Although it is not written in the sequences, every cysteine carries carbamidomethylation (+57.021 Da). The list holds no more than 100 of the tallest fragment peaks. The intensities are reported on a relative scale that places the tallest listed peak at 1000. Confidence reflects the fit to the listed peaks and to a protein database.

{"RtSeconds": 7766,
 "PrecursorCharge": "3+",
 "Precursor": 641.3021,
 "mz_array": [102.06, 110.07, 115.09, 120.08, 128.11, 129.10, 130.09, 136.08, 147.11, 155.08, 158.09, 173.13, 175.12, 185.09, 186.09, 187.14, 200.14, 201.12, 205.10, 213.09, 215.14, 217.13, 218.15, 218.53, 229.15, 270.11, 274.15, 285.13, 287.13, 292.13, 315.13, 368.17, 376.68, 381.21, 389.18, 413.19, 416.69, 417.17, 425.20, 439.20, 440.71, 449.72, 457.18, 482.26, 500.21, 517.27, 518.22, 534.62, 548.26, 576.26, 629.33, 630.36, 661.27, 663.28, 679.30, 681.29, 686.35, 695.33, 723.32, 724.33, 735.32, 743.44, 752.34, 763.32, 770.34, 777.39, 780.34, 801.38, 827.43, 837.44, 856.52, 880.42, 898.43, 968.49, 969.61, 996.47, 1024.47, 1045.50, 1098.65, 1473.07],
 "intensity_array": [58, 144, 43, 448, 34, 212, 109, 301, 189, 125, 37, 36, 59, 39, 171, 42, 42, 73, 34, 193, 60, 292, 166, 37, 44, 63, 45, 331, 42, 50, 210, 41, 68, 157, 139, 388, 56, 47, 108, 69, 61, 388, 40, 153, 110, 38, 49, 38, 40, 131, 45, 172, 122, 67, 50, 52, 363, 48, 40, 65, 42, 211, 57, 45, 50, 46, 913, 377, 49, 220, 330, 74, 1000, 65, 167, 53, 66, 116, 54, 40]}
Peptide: FHQYFGPFPDGFTYAK
Probability correct: 99%
Mods: none | Elemental formula: C96H120N20O23 | Calculated mass: 1920.8835 Da | Precursor error: +0.5 ppm | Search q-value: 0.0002 | Protein match: Acetylornithine aminotransferase (argD, B9LA66) | Position in protein: 145-160 | Stretches of unproven order: F1-H2
Ions assigned: H immonium = 110.07, F immonium = 120.08, y1-H2O = 129.10, y1-NH3 = 130.09, Y immonium = 136.08, y1 = 147.11, int(GP) = 155.08, int(PD-CO) = 185.09, y2-H2O = 200.14, y2-NH3 = 201.12, int(FG) = 205.10, int(PD) = 213.09, y2 = 218.15, int(PDG) = 270.11, b2 = 285.13, int(QY) = 292.13, y3 = 381.21, b3 = 413.19, int(FPDG) = 417.17, b7++ = 439.20, y8-H2O++ = 440.71, y8++ = 449.72, y4 = 482.26, int(PDGFT) = 518.22, a4 = 548.26, b4 = 576.26, y5 = 629.33, int(PDGFTY) = 681.29, y6 = 686.35, a5 = 695.33, b5 = 723.32, b6-NH3 = 763.32, b6 = 780.34, y7 = 801.38, y8-H2O = 880.42, y8 = 898.43, a8 = 996.47, b8 = 1024.47, y9 = 1045.50

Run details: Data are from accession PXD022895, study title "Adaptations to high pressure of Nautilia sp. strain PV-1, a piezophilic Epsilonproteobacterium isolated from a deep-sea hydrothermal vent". Derived from Nautilia sp. PV-1. Proteins were digested with trypsin. Source instrument: Q Exactive HF.